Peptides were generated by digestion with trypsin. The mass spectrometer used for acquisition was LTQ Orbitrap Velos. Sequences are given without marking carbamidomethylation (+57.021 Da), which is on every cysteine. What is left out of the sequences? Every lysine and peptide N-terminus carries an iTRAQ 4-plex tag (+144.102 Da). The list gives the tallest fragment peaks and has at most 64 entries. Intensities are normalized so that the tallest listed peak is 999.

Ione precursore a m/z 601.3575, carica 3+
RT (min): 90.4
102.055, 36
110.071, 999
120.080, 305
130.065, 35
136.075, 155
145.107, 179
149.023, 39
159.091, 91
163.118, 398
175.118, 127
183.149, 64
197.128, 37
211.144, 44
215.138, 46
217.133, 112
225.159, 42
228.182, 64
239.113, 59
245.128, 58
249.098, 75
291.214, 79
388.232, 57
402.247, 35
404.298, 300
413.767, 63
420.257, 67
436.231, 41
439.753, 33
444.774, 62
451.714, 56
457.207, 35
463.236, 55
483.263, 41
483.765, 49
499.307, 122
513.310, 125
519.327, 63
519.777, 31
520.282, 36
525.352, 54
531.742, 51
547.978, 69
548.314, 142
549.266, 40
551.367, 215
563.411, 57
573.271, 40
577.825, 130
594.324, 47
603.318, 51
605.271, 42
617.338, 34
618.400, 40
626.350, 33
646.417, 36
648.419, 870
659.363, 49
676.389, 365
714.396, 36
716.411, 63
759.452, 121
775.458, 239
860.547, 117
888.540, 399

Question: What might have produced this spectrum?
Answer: RLFDVLHEPFLK - very strong, 99%

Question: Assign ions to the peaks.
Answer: 102.055 immonium E | 110.071 immonium H | 120.080 immonium F | 145.107 whole tag | 217.133 int(PF-CO) | 245.128 int(PF) | 291.214 y1 | 388.232 b5²⁺ | 404.298 y2 | 444.774 b6²⁺ | 551.367 y3 | 577.825 b8²⁺ | 626.350 b9²⁺ | 648.419 y4 | 659.363 b4-NH3 | 676.389 b4 | 759.452 y5-H2O | 775.458 b5 | 860.547 a6 | 888.540 b6

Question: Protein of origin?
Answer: DNA excision repair protein ERCC-1 (ERCC1, P07992), residues 284 to 295.

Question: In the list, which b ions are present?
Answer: b4, b5, b6, b8 and b9.

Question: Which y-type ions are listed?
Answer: y1, y2, y3 and y4.

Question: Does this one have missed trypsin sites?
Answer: Yes, 1; the enzyme did not cut after R1.